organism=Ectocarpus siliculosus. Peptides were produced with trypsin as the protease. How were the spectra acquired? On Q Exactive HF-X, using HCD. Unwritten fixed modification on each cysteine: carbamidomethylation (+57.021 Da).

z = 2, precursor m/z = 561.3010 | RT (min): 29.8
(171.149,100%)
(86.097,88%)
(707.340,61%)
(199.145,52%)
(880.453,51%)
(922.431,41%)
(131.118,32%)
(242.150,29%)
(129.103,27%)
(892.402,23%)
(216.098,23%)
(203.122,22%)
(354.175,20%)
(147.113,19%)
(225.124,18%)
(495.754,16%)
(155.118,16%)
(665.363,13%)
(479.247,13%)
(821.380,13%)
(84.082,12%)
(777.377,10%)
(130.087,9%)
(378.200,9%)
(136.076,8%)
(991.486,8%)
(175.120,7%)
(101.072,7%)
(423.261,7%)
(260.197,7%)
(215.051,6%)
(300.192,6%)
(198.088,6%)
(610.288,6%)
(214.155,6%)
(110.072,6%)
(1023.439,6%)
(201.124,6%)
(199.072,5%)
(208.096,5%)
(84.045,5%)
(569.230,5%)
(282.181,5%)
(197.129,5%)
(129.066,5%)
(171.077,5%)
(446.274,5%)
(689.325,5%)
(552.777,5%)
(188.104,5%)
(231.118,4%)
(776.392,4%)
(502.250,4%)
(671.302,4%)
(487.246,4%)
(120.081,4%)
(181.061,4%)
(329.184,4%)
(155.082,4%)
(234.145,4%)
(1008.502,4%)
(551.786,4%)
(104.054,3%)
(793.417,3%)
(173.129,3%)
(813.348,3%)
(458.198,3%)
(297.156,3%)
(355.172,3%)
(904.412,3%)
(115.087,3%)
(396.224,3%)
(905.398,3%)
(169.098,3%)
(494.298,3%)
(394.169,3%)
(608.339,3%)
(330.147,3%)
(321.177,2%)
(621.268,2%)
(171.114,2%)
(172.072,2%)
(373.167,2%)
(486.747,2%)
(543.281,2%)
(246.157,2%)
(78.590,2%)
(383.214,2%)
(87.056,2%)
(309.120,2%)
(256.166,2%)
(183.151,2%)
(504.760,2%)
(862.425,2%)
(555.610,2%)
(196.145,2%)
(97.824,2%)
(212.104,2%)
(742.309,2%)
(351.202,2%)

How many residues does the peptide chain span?
Number of residues: 10.

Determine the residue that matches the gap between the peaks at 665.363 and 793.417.
The match is glutamine (Q): gap 128.054, residue mass 128.059.

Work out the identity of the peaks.
y1 +K at 147.113, y2 +L at 260.197, y3 +Y at 423.261, y4 +A at 494.298, y5 +N at 608.339, y6 +G at 665.363, y7 +Q at 793.417, y8 +S at 880.453, y9++ +Q at 504.760, b2 +IQ at 242.150, b3 +S at 329.184, y1-H2O at 129.103, y1-NH3 at 130.087, y7-NH3 at 776.392, y9-NH3 at 991.486, y9-H2O++ at 495.754, b2-NH3 at 225.124, a2 at 214.155, immonium Q-NH3 at 84.045, immonium K-NH3 at 84.082, immonium L/I at 86.097, immonium N at 87.056, immonium Q at 101.072, immonium Y at 136.076

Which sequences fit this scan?
IQSQGNAYLK, confident
Probable second peptide in the scan: VVTNPMTGSSK/2 at m/z 560.79, with b2 at 199.145, y2 at 234.145, b3 at 300.192, y3 at 321.177, y4 at 378.200, y5 at 479.247, y6 at 610.288, y7 at 707.340, y8 at 821.380, y9 at 922.431